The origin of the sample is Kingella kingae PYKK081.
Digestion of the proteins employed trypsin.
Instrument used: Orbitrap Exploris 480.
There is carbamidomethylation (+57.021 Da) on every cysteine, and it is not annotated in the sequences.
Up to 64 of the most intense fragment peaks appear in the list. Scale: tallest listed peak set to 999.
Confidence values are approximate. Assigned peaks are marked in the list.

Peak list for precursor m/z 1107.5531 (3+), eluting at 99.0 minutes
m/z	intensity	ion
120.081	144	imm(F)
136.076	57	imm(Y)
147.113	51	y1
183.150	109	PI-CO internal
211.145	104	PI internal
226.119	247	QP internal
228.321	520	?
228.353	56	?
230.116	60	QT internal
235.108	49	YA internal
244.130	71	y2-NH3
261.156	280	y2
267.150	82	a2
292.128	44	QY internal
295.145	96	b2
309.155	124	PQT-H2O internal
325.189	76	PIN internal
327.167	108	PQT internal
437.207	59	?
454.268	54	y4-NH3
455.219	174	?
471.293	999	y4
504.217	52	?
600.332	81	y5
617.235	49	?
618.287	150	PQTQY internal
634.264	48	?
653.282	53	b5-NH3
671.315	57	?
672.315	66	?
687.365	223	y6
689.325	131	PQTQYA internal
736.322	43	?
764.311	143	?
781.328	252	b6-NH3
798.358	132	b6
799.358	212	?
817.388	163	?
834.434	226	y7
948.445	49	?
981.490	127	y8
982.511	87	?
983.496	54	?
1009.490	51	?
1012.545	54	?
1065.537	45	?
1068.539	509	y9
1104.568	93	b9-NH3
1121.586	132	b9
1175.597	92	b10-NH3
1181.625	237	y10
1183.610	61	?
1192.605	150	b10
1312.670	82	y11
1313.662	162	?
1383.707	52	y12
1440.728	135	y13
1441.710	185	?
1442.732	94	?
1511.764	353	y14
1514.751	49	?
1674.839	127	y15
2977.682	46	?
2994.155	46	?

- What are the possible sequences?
  FFFNNQPILAPQTQYAGAMLSFFSEPINK
Chance of being right: 99%